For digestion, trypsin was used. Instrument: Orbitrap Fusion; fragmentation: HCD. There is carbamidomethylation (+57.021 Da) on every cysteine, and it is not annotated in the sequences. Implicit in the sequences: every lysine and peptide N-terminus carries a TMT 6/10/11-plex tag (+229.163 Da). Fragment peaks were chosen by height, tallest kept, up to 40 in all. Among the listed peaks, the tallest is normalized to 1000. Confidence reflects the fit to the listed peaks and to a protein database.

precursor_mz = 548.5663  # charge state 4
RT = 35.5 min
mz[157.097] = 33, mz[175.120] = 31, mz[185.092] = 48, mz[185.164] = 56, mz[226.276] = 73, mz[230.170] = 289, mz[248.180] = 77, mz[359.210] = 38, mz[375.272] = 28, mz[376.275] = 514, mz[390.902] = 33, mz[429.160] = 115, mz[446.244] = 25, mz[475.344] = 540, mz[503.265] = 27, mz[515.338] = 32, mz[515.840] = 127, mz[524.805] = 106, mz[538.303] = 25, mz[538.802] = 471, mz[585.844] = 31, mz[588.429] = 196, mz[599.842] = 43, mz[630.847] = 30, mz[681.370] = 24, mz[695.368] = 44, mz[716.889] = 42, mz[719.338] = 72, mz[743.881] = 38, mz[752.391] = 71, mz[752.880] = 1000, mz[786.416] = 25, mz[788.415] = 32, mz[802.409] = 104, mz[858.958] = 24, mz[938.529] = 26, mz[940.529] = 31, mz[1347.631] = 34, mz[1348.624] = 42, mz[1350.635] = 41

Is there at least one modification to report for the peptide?
The answer is no.

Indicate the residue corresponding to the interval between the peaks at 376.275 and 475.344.
The residue matching the gap of 99.069 is valine (V), residue mass 99.068.

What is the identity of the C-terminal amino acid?
That is lysine (K).

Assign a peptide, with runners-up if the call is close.
ESGSEKPSEDVLVK [0.99]

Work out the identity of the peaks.
752.88 (b10²⁺); 475.34 (y2); 376.28 (y1); 538.80 (b6²⁺); 230.17 (tag ion); 588.43 (y3); 429.16 (int(PSED)); 802.41 (b11²⁺); 719.34 (b5); 185.09 (int(PS)); 695.37 (b9²⁺); 359.21 (b1); 743.88 (b10-H2O²⁺); 157.10 (int(PS-CO)); 630.85 (b8²⁺); 503.27 (b3); 446.24 (b2); 858.96 (b12²⁺)

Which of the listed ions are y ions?
y1, y2 and y3.

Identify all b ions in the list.
b1, b2, b3, b5, b6, b8, b9, b10, b11 and b12.

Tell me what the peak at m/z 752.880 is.
Identity of m/z 752.880: b10²⁺ - the first 10 residues (ESGSEKPSED), charge 2+.

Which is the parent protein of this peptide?
A-kinase anchor protein 17A (AKAP17A, Q02040), residues 163 to 176.